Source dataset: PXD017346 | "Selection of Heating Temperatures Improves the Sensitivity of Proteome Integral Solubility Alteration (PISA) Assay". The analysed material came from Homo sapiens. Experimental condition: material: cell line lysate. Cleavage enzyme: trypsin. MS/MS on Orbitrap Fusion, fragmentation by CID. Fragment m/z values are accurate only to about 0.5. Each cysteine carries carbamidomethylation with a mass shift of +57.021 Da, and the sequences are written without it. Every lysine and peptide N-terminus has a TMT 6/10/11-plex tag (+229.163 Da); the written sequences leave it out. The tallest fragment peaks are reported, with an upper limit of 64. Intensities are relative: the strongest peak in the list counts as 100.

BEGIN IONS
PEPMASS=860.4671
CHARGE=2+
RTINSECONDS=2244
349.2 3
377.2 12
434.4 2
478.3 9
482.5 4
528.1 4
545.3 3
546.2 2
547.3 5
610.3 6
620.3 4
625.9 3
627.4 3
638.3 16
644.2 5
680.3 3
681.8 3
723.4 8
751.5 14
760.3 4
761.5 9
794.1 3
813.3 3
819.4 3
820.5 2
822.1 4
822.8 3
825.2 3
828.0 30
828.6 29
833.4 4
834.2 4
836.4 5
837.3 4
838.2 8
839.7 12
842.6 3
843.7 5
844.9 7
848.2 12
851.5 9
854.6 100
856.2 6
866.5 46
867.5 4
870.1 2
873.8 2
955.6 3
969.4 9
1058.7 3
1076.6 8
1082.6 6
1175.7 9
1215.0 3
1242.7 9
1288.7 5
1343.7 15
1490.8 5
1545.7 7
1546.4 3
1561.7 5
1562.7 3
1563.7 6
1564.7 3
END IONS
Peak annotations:
mz,ion
545.3,y4
854.6,y7 +PIV
969.4,y8 +D
1082.6,y9 +I
1242.7,y10 +C
1343.7,y11 +T
377.2,b1 +F
478.3,b2 +T
638.3,b3 +C
751.5,b4 +I
866.5,b5 +D
1076.6,b7 +PI
1175.7,b8 +V
1288.7,b9 +L
1545.7,b11 +QE
627.4,y5-NH3
620.3,b3-H2O
1058.7,b7-H2O
349.2,a1
610.3,a3
723.4,a4
851.5,prec-H2O 2+
867.5,b5 isotope
Assignment: FTCIDPIVLQER
Confidence in the match: 0.99
Elemental formula: C74[13C]4H127N18[15N]O22S | Monoisotopic mass: 1718.9228 Da | Mass error: -1.9 ppm | Share of listed intensity explained: 57% | Cleavages seen: 9 of 11 | Protein's organism: Homo sapiens | Neutral mass: 1718.920 Da | Order not fixed by the main ion series: P6-I7, Q10-E11